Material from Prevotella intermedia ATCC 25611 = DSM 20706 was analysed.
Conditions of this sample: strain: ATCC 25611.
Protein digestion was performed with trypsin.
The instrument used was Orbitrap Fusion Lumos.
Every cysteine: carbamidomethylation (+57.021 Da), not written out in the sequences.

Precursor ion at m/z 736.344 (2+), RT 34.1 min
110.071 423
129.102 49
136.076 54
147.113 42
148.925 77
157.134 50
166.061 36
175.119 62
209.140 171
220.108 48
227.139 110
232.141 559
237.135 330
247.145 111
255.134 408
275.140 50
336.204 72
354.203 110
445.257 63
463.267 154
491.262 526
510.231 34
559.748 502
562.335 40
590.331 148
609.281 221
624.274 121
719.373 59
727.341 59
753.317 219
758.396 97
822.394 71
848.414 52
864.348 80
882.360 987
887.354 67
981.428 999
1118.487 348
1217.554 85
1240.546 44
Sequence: [Delta:H(2)C(2)]-LDVHVEENYDGR [85%]
PTMs: an acetaldehyde adduct on the N-terminus
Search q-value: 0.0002
Residues the ladder does not order: L1-D2, Y9-D10
Fragment matches: 981.428 -> y8; 882.360 -> y7; 232.141 -> y2; 491.262 -> b4; 559.748 -> y9^2; 110.071 -> imm H; 255.134 -> b2; 1118.487 -> y9; 237.135 -> internal VH; 609.281 -> y10^2; 753.317 -> y6; 209.140 -> internal VH-28; 463.267 -> a4; 590.331 -> b5; 624.274 -> y5; 354.203 -> b3; 227.139 -> a2; 1217.554 -> y10; 864.348 -> y7-18; 336.204 -> internal VHV; 175.119 -> y1; 719.373 -> b6; 727.341 -> prec-18^2; 136.076 -> imm Y; 848.414 -> b7; 1240.546 -> b10; 562.335 -> a5; 510.231 -> y4